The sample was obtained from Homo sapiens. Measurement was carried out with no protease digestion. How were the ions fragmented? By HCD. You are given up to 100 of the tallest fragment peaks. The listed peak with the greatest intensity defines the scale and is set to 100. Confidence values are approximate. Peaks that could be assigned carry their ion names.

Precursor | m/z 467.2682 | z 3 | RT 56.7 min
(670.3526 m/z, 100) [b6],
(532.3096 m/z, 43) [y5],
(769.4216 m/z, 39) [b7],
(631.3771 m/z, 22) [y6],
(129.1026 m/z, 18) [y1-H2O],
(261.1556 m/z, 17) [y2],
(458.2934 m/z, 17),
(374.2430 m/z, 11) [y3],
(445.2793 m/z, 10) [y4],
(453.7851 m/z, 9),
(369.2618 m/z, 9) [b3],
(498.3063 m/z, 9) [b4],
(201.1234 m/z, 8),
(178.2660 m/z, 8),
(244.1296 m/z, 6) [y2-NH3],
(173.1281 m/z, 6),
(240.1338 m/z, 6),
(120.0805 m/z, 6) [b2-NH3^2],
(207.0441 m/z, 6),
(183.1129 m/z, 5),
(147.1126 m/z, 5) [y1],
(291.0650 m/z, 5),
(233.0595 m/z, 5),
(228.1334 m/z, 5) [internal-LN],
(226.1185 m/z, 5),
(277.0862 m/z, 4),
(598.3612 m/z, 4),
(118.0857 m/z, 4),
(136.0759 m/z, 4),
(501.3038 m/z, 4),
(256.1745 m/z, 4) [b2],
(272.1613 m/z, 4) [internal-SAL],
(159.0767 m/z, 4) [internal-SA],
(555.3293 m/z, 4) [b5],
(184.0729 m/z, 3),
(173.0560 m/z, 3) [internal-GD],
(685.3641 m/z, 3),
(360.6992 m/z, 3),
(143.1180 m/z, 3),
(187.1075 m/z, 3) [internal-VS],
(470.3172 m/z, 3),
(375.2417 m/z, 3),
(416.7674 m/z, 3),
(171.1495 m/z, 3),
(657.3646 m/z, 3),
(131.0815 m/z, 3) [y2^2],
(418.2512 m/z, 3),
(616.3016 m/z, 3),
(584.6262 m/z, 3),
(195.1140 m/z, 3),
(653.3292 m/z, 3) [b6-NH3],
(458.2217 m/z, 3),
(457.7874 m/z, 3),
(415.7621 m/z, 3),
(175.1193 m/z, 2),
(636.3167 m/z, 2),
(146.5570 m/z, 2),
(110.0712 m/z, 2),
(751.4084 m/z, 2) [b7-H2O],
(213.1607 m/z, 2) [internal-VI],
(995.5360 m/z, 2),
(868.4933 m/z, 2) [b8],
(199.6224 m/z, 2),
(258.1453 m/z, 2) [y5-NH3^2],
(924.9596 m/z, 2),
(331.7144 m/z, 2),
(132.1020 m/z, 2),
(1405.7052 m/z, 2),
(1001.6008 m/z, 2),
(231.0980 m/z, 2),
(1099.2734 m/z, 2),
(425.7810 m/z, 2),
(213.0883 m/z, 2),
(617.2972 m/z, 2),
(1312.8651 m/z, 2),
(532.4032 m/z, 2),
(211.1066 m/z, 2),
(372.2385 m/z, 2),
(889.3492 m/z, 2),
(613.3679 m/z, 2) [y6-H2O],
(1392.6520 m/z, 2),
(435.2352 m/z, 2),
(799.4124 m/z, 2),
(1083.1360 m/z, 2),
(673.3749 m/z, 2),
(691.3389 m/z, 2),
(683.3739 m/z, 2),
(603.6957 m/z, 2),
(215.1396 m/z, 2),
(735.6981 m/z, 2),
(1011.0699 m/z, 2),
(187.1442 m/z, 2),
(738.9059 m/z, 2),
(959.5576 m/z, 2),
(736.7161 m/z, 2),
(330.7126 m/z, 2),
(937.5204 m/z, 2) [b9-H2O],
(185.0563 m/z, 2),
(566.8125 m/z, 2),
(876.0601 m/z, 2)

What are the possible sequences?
{"RVIEGDVVSALNK": "near certain, 99%"}

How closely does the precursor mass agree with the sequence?
We calculate m/z 467.2683, so the error is -0.2 ppm.

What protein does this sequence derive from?
LIM and senescent cell antigen-like-containing domain protein 1 (LIMS1, P48059), residues 257 to 269.

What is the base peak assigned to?
Ion b6 is the peak at m/z 670.3526: the first 6 residues (RVIEGD), charge 1+.

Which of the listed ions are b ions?
b2, b3, b4, b5, b6, b7 and b8.